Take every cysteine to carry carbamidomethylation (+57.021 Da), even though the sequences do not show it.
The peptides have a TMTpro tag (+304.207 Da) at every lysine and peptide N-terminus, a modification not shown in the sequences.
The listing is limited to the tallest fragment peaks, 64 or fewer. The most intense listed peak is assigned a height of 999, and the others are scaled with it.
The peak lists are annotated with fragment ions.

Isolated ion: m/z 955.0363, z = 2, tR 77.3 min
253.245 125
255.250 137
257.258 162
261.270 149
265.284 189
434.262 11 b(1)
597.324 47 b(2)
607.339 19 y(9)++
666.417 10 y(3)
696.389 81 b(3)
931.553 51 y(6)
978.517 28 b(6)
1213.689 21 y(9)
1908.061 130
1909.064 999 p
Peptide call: EYVPGQPPASQK
Match confidence: very likely
Formula: C74[13C]14H139N17[15N]4O25
Theoretical neutral mass: 1908.0602 Da
Error: -1.1 ppm
Intensity explained: 59%
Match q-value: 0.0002
Neutral mass: 1908.058 Da
Residues whose order the peaks leave open: P4-Q6, P7-A9, S10-K12

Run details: The sample was prepared from Cricetulus griseus. Conditions of this sample: run type: fraction series; strain: CHO-K1 GS; material: cells; extract: tryptic peptides, high pH reversed-phase fraction; fraction: fraction 2. The proteins underwent trypsin digestion. Data acquired on timsTOF Pro.